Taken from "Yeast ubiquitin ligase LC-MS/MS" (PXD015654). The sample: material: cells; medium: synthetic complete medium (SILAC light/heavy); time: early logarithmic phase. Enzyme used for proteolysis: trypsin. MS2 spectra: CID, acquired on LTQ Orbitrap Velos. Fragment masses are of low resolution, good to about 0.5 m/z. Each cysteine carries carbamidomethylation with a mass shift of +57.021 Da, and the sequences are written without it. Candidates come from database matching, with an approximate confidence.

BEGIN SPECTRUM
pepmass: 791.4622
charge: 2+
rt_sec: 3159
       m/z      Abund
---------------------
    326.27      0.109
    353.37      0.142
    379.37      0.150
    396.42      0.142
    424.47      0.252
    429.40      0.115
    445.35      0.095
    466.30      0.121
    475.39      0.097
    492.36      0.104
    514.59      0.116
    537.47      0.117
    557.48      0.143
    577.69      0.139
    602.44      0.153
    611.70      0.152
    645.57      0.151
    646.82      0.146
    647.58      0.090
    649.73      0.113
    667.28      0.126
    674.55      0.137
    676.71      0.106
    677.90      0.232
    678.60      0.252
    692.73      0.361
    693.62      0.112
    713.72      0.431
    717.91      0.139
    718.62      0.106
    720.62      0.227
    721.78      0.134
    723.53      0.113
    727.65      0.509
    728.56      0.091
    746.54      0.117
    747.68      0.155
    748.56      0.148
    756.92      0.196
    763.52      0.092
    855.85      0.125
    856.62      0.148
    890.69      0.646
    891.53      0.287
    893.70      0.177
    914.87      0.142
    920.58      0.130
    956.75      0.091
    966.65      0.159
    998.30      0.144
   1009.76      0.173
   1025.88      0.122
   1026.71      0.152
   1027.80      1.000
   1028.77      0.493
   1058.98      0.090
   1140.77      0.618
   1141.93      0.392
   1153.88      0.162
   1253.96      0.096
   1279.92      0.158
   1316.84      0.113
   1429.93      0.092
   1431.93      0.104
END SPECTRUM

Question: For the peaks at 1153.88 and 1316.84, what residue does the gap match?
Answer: The residue matching the gap of 162.96 is tyrosine (Y), residue mass 163.06.

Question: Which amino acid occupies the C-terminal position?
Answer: Lysine, i.e. K.

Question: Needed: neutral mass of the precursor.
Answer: 1580.910 Da, from (m/z − 1.00728) × 2.

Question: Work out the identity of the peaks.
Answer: y3 +YLK(+6.02) 429.40, y4 +Q 557.48, y6 +GL 727.65, y7 +Y 890.69, y8 +H 1027.80, y8(2+) 514.59, y9 +I 1140.77, y10 +L 1253.96, y12(2+) +AT 713.72, b7 692.73, b8 +Y 855.85, b10 +GL 1025.88, b11 +Q 1153.88, b12 +Y 1316.84, b13 +L 1429.93, b5-18 424.47, b6-18 537.47, b7-18 674.55, b7+i 693.62, y6+i 728.56, y7+i 891.53, y8+i 1028.77, y9+i 1141.93

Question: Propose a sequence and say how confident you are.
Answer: GVATLIHYGLQYLK(+6.02)
Certainty: confident, 99%

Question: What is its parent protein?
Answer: Ran GTPase-activating protein 1 (RNA1, P11745), residues 218 to 231.

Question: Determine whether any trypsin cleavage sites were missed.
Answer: There are none.

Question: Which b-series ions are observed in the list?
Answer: b7, b8, b10, b11, b12 and b13.